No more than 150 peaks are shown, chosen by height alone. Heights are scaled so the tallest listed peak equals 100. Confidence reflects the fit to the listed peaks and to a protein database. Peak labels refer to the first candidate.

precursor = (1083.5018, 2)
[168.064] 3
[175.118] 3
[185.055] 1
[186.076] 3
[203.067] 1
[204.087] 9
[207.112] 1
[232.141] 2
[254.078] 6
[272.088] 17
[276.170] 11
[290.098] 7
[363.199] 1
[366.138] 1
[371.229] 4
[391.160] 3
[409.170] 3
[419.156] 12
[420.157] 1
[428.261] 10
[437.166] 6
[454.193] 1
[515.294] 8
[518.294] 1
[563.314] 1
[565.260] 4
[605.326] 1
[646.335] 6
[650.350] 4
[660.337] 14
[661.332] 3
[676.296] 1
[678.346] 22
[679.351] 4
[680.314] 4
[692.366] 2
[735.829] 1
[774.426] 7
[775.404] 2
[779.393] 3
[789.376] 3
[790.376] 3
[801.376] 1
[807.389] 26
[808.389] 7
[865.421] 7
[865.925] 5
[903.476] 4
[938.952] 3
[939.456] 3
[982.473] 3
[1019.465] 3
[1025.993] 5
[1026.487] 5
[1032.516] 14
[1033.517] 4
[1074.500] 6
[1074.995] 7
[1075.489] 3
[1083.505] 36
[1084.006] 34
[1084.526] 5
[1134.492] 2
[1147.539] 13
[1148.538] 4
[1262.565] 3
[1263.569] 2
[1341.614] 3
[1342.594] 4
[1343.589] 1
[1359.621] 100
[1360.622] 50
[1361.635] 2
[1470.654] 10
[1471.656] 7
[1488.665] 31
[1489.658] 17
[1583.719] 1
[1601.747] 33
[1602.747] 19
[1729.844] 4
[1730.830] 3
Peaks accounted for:
y1+ +R	175.118
y2+ +G	232.141
y4+ +PV	428.261
y5+ +S	515.294
y6+ +M	646.335
y7+ +K	774.426
y8+ +E	903.476
y9+ +E	1032.516
y10+ +D	1147.539
y11+ +D	1262.565
y12+ +P	1359.621
y12++	680.314
y13+ +E	1488.665
y14+ +L	1601.747
y14++	801.376
y15+ +K	1729.844
y15++	865.421
y16++ +F	938.952
y17++ +S	982.473
y18++ +S	1025.993
b2+ +DS	203.067
b3+ +S	290.098
b4+ +F	437.166
b5+ +K	565.260
b6+ +L	678.346
b7+ +E	807.389
b9+ +PD	1019.465
b10+ +D	1134.492
y12-H2O+	1341.614
y12-NH3+	1342.594
y13-H2O+	1470.654
y13-H2O++	735.829
y14-H2O+	1583.719
b2-H2O+	185.055
b3-H2O+	272.088
b4-H2O+	419.156
b6-H2O+	660.337
b7-H2O+	789.376
a4+	409.170
a6+	650.350
a7+	779.393
precursor-H2O++	1074.500
precursor++	1083.505
int(FK)	276.170
int(SFK)	363.199
int(KLE)	371.229
int(FKLE)	518.294
b4-H2O+ 13C	420.157
b6+ 13C	679.351
b7-H2O+ 13C	790.376
b7+ 13C	808.389
y15++ 13C	865.925
y16++ 13C	939.456
y18++ 13C	1026.487
y9+ 13C	1033.517
precursor-H2O++ 13C	1074.995
precursor-H2O++ 13C2	1075.489
precursor++ 13C	1084.006
y10+ 13C	1148.538
y11+ 13C	1263.569
y12-NH3+ 13C	1343.589
y12+ 13C	1360.622
y12+ 13C2	1361.635
y13-H2O+ 13C	1471.656
y13+ 13C	1489.658
y14+ 13C	1602.747
Top hit: DSSFKLEPDDEEKMSPVGR (99%)
Chemical formula: C91H144N24O35S
Theoretical neutral mass: 2164.9947 Da
Error: -2.6 ppm
Backbone bonds with an ion: 17 of 18
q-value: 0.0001
Protein match: Uncharacterized protein (DPMN_187041, A0A9D4I8P9)
Residues: 499-517
Species: Dreissena polymorpha

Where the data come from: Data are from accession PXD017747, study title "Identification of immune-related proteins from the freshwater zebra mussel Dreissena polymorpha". Sample organism: Dreissena polymorpha. Proteins were digested with trypsin. The peptides were measured on Q Exactive HF.